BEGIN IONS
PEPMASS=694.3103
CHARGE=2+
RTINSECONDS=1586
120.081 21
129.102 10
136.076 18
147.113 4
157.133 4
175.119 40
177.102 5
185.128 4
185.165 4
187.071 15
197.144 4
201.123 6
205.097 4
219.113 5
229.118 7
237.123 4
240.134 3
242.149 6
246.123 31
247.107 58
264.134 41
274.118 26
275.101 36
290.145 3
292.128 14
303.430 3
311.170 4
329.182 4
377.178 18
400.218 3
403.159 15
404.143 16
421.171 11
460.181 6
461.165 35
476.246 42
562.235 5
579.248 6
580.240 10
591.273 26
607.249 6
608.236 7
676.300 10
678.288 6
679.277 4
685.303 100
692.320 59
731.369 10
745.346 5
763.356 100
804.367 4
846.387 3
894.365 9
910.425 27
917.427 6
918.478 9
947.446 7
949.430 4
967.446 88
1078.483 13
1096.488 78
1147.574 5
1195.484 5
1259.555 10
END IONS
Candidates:
1. QYEGFATDVSDR 99%
Modified residues: none
Formula: C59H86N16O23
Calculated monoisotopic mass: 1386.6052 Da
Precursor error: +0.6 ppm
Backbone bonds with an ion: 11 of 11
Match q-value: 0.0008
Neutral mass: 1386.606 Da
Marked peaks: 120.081 -> imm(F); 136.076 -> imm(Y); 175.119 -> y1; 177.102 -> int(GF-CO); 187.071 -> int(EG); 205.097 -> int(GF); 219.113 -> int(FA); 264.134 -> a2; 274.118 -> b2-H2O; 275.101 -> b2-NH3; 290.145 -> y2; 292.128 -> b2; 377.178 -> y3; 403.159 -> b3-H2O; 404.143 -> b3-NH3; 421.171 -> b3; 460.181 -> b4-H2O; 461.165 -> b4-NH3; 476.246 -> y4; 591.273 -> y5; 607.249 -> b5-H2O; 608.236 -> b5-NH3; 678.288 -> b6-H2O; 679.277 -> b6-NH3; 685.303 -> precursor-H2O 2+; 692.320 -> y6; 745.346 -> y7-H2O; 763.356 -> y7; 894.365 -> b8-H2O; 910.425 -> y8; 949.430 -> y9-H2O; 967.446 -> y9; 1078.483 -> y10-H2O; 1096.488 -> y10; 1195.484 -> b11-H2O; 1259.555 -> y11

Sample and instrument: Proteins were cut into peptides with trypsin. Fragmented using HCD.